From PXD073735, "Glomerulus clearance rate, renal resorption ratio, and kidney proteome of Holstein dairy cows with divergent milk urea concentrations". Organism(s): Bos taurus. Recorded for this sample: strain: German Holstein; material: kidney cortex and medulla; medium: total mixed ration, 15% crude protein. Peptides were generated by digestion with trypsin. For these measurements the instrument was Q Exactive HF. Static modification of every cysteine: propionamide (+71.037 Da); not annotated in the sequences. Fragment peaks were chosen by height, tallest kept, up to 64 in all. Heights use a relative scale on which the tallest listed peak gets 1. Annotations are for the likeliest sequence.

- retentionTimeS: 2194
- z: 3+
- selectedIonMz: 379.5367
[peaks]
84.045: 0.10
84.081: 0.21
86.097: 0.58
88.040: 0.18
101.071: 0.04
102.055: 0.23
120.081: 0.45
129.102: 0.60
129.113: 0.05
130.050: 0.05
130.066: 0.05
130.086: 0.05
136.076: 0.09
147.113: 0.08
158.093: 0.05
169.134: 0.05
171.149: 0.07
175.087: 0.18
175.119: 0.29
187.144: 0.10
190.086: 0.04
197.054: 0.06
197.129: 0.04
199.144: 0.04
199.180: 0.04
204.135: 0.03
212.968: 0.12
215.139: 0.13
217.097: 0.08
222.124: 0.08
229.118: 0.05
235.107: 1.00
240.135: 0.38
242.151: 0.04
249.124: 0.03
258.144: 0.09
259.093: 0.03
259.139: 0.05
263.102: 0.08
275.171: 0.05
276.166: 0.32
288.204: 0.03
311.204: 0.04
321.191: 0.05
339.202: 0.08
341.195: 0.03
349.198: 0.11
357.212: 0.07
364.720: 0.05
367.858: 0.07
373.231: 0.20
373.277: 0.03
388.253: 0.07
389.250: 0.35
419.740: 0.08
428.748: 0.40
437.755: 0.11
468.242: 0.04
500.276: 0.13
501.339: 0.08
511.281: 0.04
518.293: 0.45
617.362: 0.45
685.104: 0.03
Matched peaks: 175.119 (y1), 276.166 (y2), 389.250 (y3), 518.293 (y4), 617.362 (y5), 373.231 (y6(2+)), 437.755 (y7(2+)), 341.195 (y8(3+)), 263.102 (b2), 158.093 (y1-17), 259.139 (y2-17), 364.720 (y6-17(2+)), 428.748 (y7-18(2+)), 88.040 (a1), 235.107 (a2), 187.144 (internal LT-28), 197.129 (internal LT-18), 215.139 (internal LT), 229.118 (internal VE), 240.135 (internal EK-18), 258.144 (internal EK), 339.202 (internal EKV-18), 357.212 (internal EKV), 84.045 (immonium E-18), 84.081 (immonium K-17), 86.097 (immonium L/I), 102.055 (immonium E), 120.081 (immonium F), 129.113 (immonium R)
Best candidate: DFEKVELTR (confidence 0.99)
Molecular formula: C50H81N13O17; Matched intensity: 71%; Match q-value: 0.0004; Protein match: Ketohexokinase (Fructokinase) (KHK, Q0II75); Taxon: Bos taurus; Neutral mass: 1135.588 Da